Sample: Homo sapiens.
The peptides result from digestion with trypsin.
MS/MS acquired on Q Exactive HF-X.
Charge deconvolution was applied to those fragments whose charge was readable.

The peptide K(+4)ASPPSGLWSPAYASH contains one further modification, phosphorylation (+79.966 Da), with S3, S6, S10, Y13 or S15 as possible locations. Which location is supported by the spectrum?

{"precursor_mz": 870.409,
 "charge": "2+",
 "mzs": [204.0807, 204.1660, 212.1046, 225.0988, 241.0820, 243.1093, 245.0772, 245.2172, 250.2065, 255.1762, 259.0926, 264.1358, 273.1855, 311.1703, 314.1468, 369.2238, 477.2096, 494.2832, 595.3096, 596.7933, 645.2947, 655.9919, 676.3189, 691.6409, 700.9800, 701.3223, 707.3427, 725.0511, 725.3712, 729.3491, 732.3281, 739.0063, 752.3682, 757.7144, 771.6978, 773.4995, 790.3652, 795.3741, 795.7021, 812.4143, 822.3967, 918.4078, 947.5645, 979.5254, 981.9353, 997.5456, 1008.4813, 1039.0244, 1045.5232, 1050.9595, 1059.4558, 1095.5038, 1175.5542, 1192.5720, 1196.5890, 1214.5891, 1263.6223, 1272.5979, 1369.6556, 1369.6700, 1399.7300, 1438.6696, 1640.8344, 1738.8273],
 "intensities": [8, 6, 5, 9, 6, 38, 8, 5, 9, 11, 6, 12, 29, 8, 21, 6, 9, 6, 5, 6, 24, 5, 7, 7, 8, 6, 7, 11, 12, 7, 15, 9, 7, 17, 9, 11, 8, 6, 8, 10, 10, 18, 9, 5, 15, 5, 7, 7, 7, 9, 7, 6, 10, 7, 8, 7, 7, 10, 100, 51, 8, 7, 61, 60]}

The observation of y12 at 1272.5979 and y13 at 1369.6556 is consistent with S3 and inconsistent with S6. y7 at 732.3281, y8 at 918.4078 and y13 at 1369.6556: consistent with S3, not with S10. The observation of y6 at 645.2947, y8 at 918.4078 and y13 at 1369.6556 is consistent with S3 and inconsistent with Y13. K(+4)AS(ph)PPSGLWSPAYASH, modified at S3.

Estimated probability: 0.99
Peaks accounted for: 1369.6556 (y13) | 243.1093 (y2) | 273.1855 (b3-H3PO4) | 645.2947 (y6) | 314.1468 (y3) | 918.4078 (y8) | 732.3281 (y7) | 1272.5979 (y12) | 822.3967 (b8) | 1175.5542 (y11) | 225.0988 (y2-H2O) | 477.2096 (y4) | 1399.7300 (b14-H3PO4) | 676.3189 (y13-H2O^2) | 1438.6696 (y14-H3PO4) | 1263.6223 (b12) | 1192.5720 (b11) | 1008.4813 (b9) | 1095.5038 (b10) | 204.1660 (b2) | 596.7933 (b11^2) | 997.5456 (b10-H3PO4)